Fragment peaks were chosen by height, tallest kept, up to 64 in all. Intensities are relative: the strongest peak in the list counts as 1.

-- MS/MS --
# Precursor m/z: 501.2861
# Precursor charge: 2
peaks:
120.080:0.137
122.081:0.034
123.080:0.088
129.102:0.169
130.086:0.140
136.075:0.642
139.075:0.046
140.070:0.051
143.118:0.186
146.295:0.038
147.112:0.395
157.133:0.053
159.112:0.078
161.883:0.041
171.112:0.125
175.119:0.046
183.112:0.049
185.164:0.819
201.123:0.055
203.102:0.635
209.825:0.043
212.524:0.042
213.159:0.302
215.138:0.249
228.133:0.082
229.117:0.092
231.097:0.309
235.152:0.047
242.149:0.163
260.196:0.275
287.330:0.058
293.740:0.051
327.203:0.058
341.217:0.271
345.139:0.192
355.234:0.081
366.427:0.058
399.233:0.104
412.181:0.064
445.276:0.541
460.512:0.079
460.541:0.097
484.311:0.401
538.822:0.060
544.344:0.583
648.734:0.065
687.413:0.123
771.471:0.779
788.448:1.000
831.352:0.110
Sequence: TENLVGQLK [99%]
Modified residues: none | Formula: C43H76N12O15 | Theoretical neutral mass: 1000.5553 Da | Explained intensity: 40% | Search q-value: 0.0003 | Observed mass: 1000.558 Da | Order not fixed by the main ion series: T1-E2, G6-Q7
Peak identities: 147.112 y1+, 260.196 y2+, 445.276 y4+, 544.344 y5+, 771.471 y7+, 231.097 b2+, 345.139 b3+, 129.102 y1-H2O+, 130.086 y1-NH3+, 203.102 a2+, 327.203 NLV internal

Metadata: Taxon: Arabidopsis thaliana. Recorded for this sample: strain: Col-0; extract: anti-YFP co-immunoprecipitate. Digestion: trypsin. Acquisition was done on Q Exactive. Fragment m/z values are singly charged equivalents where a charge could be assigned, and as recorded otherwise.